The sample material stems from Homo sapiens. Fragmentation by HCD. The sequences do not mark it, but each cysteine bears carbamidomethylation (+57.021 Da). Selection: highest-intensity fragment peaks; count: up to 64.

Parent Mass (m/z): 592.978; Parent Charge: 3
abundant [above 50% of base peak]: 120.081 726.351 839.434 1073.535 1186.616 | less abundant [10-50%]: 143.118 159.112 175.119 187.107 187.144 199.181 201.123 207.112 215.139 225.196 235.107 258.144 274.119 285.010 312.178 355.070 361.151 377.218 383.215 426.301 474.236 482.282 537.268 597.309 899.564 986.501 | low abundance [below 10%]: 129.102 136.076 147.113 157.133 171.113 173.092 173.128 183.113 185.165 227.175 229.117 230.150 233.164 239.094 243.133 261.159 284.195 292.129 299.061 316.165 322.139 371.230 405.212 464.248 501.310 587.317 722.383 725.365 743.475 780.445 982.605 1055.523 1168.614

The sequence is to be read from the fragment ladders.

The precursor, m/z 592.978 with charge state 3+, has neutral mass 1775.912 Da.

Reading the y ions from the C-terminus, with water plus a proton (19.018) as the start:
y1 175.119: +156.101 = R
y2 312.178: +137.059 = H
y3 383.215: +71.037 = A
y4 482.282: +99.067 = V
y5 597.309: +115.027 = D
y6 726.351: +129.042 = E
y7 839.434: +113.083 = L/I
y8 986.501: +147.067 = F
y9 1073.535: +87.034 = S
y10 1186.616: +113.081 = L/I
From the last y ion to the intact peptide (MH+): 590.30 = a gap, left open

From these steps alone: [590.30]LSFLEDVAHR. Read L as L or I.

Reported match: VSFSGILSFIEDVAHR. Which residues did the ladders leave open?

VSFSGI accounts for the 590.30 gap (calc. 590.306).
The whole peptide comes to 1775.921 Da, against 1775.912 measured.

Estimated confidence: confident
Annotation: 175.119 y1, 312.178 y2, 383.215 y3, 482.282 y4, 597.309 y5, 726.351 y6, 839.434 y7, 986.501 y8, 1073.535 y9, 537.268 y9++, 1186.616 y10, 722.383 y13++, 187.107 b2, 1055.523 y9-H2O, 1168.614 y10-H2O, 316.165 b3-H2O, 159.112 a2, 143.118 int GI-CO, 171.113 int GI, 173.128 int LS-CO, 183.113 int LS-H2O, 199.181 int IL-CO, 201.123 int LS, 207.112 int SF-CO, 215.139 int IE-CO, 227.175 int IL, 233.164 int FI-CO, 235.107 int SF, 243.133 int IE, 258.144 int SGI, 261.159 int FI, 274.119 int FSG-H2O, 284.195 int GIL, 292.129 int FSG, 322.139 int SFS, 371.230 int SGIL, 405.212 int FSGI, 120.081 imm F